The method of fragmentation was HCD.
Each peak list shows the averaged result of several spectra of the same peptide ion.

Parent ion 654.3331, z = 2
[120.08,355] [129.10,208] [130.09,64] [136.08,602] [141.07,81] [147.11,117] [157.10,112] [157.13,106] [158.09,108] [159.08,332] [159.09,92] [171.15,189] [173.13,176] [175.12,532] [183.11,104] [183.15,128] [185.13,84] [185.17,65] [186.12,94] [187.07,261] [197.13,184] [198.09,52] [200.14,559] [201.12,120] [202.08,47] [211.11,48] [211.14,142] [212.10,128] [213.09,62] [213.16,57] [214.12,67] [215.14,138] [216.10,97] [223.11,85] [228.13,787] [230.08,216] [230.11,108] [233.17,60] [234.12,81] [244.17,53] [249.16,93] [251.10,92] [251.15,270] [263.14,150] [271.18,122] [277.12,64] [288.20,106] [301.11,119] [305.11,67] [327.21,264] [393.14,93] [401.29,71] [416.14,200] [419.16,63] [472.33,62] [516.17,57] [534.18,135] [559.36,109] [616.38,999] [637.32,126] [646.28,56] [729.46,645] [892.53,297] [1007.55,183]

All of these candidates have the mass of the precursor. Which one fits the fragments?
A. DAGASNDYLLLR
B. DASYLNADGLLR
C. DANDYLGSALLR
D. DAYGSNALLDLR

Option C. Match counts for b and y ions: 4 for A, 4 for B, 12 for C and 3 for D.

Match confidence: near certain
Fragment matches:
y1	175.12
y2	288.20
y3	401.29
y4	472.33
y5	559.36
y6	616.38
y7	729.46
y8	892.53
y9	1007.55
b2	187.07
b3	301.11
b4	416.14
y1-NH3	158.09
y2-NH3	271.18
a2	159.08
int AL-CO	157.13
int AL	185.13
int GSA-H2O	198.09
int ND-CO	202.08
int GSA	216.10
int ND	230.08
int NDY	393.14
imm Y	136.08